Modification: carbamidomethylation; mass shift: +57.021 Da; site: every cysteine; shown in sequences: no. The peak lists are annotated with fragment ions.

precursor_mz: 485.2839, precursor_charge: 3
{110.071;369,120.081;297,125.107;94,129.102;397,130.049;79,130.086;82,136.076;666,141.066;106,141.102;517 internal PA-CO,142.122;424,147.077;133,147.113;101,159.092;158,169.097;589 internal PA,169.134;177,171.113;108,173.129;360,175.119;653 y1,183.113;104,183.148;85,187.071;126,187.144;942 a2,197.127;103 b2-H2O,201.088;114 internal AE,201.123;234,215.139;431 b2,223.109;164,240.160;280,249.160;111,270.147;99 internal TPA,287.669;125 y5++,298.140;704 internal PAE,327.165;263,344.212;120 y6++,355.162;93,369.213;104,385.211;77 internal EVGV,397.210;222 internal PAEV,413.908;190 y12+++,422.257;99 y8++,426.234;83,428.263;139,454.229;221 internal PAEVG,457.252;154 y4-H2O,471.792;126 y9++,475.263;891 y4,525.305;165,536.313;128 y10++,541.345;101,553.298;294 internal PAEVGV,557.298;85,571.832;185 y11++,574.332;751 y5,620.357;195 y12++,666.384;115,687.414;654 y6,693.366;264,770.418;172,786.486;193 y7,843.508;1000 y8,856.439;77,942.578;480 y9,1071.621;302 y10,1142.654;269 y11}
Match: ITPAEVGVLVGKDR, 99%
PTMs: none
Calculated monoisotopic mass: 1452.8300 Da
Precursor mass error: -0.1 ppm
Share of listed intensity explained: 63%
Bonds covered: 10 of 13
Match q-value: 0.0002
Organism: Homo sapiens
Residues whose order the peaks leave open: I1-T2, G11-D13

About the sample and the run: The sample was sourced from Homo sapiens. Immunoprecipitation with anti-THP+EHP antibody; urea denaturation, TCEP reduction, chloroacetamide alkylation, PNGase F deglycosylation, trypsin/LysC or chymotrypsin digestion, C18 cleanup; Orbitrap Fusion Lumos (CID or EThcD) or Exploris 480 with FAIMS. Experimental condition: material: urine; method: Orbitrap Exploris 480, FAIMS 3 compensation voltages, 180 min gradient. Proteolysis was carried out with trypsin. Peptide fragmentation: HCD.